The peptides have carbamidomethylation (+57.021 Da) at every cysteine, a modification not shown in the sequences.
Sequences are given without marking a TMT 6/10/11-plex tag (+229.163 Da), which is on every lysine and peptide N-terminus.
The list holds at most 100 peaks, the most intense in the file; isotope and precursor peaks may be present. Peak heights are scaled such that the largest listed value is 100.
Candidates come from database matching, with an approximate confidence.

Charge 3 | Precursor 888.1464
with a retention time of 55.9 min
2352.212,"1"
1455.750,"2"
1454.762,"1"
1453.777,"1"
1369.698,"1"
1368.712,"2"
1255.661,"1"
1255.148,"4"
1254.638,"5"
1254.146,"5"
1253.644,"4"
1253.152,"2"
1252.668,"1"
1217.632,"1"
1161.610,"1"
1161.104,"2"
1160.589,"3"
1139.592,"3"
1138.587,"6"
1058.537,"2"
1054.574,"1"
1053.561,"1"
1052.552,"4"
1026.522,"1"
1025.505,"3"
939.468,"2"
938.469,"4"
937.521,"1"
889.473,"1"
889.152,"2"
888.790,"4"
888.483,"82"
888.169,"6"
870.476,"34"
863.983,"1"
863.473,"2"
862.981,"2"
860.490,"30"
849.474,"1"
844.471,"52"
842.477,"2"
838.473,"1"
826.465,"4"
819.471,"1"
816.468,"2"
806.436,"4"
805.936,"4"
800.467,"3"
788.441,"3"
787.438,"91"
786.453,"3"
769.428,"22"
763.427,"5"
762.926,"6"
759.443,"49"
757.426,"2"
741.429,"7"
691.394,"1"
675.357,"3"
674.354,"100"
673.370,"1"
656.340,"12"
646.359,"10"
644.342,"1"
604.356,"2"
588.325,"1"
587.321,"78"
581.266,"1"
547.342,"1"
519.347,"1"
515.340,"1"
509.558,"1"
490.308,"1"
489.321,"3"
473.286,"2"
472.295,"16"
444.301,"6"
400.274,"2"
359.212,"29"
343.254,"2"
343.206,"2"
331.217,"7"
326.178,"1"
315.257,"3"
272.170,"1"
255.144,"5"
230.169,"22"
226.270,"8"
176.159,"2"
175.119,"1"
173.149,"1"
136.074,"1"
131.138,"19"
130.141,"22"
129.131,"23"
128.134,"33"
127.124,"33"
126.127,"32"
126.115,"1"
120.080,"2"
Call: LGFGSFVDKDISPFSYTAPR (90%)
Modifications: only the fixed ones
Molecular formula: C119[13C]8H190N26[15N]2O34
Monoisotopic mass: 2661.4208 Da
Precursor mass error: -1.3 ppm
Share of listed intensity explained: 27%
Backbone bonds with an ion: 14 of 19
Source protein: Integrin beta-5 (ITGB5, P18084)
Residues: 177-196
Neutral mass: 2661.417 Da
Order taken from the database: K9-D10, P13-T17
Peak assignments:
| m/z | ion |
|---|---|
| 127.124 | tag reporter |
| 128.134 | tag reporter |
| 126.127 | tag reporter |
| 129.131 | tag reporter |
| 130.141 | tag reporter |
| 230.169 | tag ion |
| 131.138 | tag reporter |
| 762.926 | b10 2+ |
| 1138.587 | y10 |
| 763.427 | b10 2+ iso1 |
| 255.144 | y2-NH3 |
| 805.936 | y12 2+ |
| 1052.552 | b8 |
| 938.469 | y8 |
| 806.436 | y12 2+ iso1 |
| 1025.505 | y9 |
| 315.257 | a1 |
| 1160.589 | y19 2+ |
| 1139.592 | y10 iso1 |
| 343.254 | b1 |
| 604.356 | b4 |
| 120.080 | Imm-F |
| 939.468 | y8 iso1 |
| 400.274 | b2 |
| 343.206 | y3 |
| 862.981 | b12 2+ |
| 1058.537 | y17 2+ |
| 175.119 | y1 |
| 519.347 | a3 |
| 691.394 | b5 |
| 136.074 | Imm-Y |
| 819.471 | b11 2+ |
| 272.170 | y2 |
| 838.473 | b6 |
| 126.115 | tag reporter |
| 1053.561 | b8 iso1 |
| 547.342 | b3 |
| 937.521 | b7 |
| 326.178 | y3-NH3 |

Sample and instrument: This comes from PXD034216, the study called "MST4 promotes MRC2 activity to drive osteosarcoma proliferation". Biological source: Homo sapiens. Experimental condition: strain: SaOS-2; material: osteosarcoma cells; tmt mix: MST4 overexpression and empty vector control, three replicates each. Digestion enzyme: trypsin. Spectra were recorded on Orbitrap Fusion using HCD fragmentation.